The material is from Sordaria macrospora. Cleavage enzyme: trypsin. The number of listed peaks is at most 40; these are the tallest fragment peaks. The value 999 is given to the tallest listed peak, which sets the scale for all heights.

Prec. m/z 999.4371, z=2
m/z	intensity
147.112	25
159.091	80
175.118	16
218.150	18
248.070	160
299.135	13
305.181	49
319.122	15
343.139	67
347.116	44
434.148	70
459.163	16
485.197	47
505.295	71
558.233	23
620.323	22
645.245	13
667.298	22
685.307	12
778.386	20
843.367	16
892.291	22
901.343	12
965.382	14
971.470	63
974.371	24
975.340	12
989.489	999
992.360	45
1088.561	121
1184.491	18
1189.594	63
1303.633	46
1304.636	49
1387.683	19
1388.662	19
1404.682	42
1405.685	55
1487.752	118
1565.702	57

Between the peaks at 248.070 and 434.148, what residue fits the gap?
Observed difference: 186.078. Matching residue: tryptophan (W). Residue mass: 186.079.

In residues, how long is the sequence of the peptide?
Residue count: 18.

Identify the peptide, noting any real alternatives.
{"SC(cam)WC(cam)TNTVPNSADTVSAK": 0.99}

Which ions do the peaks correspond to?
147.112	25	y1
159.091	80	immonium W
175.118	16	unknown
218.150	18	y2
248.070	160	b2
299.135	13	int(PNS)
305.181	49	y3
319.122	15	int(C(cam)W-CO)
343.139	67	unknown
347.116	44	int(C(cam)W)
434.148	70	b3
459.163	16	unknown
485.197	47	int(PNSAD)
505.295	71	y5
558.233	23	unknown
620.323	22	y6
645.245	13	unknown
667.298	22	unknown
685.307	12	unknown
778.386	20	y8
843.367	16	unknown
892.291	22	unknown
901.343	12	unknown
965.382	14	unknown
971.470	63	y10-H2O
974.371	24	unknown
975.340	12	unknown
989.489	999	y10
992.360	45	b8-NH3
1088.561	121	y11
1184.491	18	unknown
1189.594	63	y12
1303.633	46	y13
1304.636	49	y13 13C
1387.683	19	unknown
1388.662	19	unknown
1404.682	42	y14
1405.685	55	y14 13C
1487.752	118	unknown
1565.702	57	unknown

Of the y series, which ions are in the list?
y1, y2, y3, y5, y6, y8, y10, y11, y12, y13 and y14.

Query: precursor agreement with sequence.
By calculation the m/z is 999.4382, which means an error of -1.1 ppm.